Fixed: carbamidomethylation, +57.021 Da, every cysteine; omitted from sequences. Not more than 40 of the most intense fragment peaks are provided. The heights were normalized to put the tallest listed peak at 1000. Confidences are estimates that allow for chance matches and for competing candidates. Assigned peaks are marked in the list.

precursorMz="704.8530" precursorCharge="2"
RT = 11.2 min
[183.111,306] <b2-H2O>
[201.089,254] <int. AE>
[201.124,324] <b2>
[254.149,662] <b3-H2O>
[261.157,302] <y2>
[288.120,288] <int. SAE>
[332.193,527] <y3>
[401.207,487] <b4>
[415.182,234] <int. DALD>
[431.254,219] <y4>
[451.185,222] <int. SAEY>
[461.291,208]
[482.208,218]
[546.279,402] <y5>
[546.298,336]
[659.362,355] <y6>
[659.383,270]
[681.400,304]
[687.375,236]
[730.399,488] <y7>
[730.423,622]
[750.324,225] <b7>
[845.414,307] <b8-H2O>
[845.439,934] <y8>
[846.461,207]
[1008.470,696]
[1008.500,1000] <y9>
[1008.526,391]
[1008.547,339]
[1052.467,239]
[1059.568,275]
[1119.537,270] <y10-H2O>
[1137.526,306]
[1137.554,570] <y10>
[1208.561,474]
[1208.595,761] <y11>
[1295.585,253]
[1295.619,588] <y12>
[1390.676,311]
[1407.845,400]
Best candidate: LSAEYDALDVANK
How sure: very high
Alternative assignments: n/a
Modified residues: none | Chemical formula: C61H97N15O23 | Monoisotopic mass: 1407.6882 Da | Error: +2.3 ppm | Share of listed intensity explained: 62% | Bonds covered: 11 of 12 | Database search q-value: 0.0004 | Measured neutral mass: 1407.691 Da | Stretches of unproven order: N12-K13

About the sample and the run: The origin of the sample is Strongyloides stercoralis. Conditions of this sample: material: infective third-stage larvae (iL3); time: 3 days agar plate culture; extract: RapiGest SF in TEAB lysate, tryptic digest. The sample was digested using trypsin. Acquired on TripleTOF 5600.